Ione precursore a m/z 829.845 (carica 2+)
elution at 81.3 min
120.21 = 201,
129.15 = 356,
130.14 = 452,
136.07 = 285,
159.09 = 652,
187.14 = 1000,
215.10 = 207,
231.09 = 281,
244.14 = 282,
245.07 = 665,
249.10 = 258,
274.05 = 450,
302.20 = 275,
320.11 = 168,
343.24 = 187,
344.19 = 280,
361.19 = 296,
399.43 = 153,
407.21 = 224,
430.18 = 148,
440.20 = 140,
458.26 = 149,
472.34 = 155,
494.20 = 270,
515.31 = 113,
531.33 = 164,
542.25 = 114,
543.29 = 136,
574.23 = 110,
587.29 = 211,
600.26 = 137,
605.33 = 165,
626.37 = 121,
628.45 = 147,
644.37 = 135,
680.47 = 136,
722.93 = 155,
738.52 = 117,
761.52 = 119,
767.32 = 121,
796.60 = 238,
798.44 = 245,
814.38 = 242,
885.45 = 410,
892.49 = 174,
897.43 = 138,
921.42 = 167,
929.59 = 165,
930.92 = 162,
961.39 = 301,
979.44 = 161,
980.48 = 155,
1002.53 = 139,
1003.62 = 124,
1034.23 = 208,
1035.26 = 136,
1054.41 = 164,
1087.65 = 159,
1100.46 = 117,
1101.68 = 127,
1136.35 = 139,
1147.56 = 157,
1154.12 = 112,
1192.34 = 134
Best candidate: FTLSGVDGDSWSSGED
Probability correct: 0.90
Also possible: none
Modifications: none | Cleavages seen: 7 of 15 | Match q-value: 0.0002 | Protein match: Nestin (Nes, Q6P5H2) | Protein positions: 1849-1864 | Taxon: Mus musculus | Measured neutral mass: 1657.675 Da | Residues the ladder does not order: F1-T2, L3-V6, D7-D9, G14-D16
Matched peaks: y3 = 320.11, y4 = 407.21, y5 = 494.20, y6 = 680.47, y7 = 767.32, y10 = 1054.41, b2 = 249.10, b6 = 605.33, b9 = 892.49, b10 = 979.44, y2-H2O = 245.07, y3-H2O = 302.20, b2-H2O = 231.09, b3-H2O = 344.19, b6-H2O = 587.29, b10-H2O = 961.39, b11-H2O = 1147.56, immonium W = 159.09

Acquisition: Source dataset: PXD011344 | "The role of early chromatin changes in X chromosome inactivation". Sample: Mus musculus. The protease used was trypsin. Acquisition details: instrument Orbitrap Fusion, fragmentation HCD. Fragment tolerance: 0.5 m/z.